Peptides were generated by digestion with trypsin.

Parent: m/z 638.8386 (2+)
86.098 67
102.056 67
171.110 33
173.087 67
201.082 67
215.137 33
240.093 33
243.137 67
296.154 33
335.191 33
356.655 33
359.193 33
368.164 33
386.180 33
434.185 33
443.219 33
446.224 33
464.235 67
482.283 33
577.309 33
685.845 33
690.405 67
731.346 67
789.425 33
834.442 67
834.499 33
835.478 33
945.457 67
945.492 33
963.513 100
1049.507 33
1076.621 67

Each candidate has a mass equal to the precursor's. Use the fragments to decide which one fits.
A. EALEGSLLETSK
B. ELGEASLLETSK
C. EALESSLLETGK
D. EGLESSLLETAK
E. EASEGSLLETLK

A.

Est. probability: 0.99
Fragment assignments:
335.19: y3
464.24: y4
577.31: y5
690.41: y6
834.44: y8
963.51: y9
443.22: b4
446.22: y4-18
945.49: y9-18
102.06: a1
86.10: imm(L/I)